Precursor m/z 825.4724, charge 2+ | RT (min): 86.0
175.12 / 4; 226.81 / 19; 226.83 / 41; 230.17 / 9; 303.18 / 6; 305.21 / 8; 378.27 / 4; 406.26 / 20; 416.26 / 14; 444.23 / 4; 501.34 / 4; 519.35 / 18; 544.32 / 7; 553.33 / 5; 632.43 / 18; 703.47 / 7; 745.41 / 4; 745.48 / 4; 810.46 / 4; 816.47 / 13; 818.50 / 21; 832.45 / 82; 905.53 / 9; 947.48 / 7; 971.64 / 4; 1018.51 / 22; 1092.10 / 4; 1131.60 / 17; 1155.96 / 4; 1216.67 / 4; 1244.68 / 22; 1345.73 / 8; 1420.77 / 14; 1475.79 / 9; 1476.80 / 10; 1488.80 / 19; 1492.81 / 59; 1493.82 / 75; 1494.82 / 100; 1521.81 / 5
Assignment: (tmtpro)-TLLADSLSELAGR, probability 0.99
Monoisotopic mass: 1648.9320 Da; Cleavages seen: 9 of 12; Measured neutral mass: 1648.930 Da; Order not shown by the fragments: L7-E9, A11-G12
Assignments: y1+ (175.12), y3+ (303.18), tag ion (305.21), a1+ (378.27), b1+ (406.26), y4+ (416.26), b2-H2O+ (501.34), b2+ (519.35), b3+ (632.43), b4+ (703.47), y7+ (745.41), precursor-H2O++ (816.47), b5+ (818.50), y8+ (832.45), b6+ (905.53), y9+ (947.48), y10+ (1018.51), y11+ (1131.60), b9-H2O+ (1216.67), y12+ (1244.68)

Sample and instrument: Protein cleavage by trypsin. Acquisition was done on Orbitrap Fusion Lumos.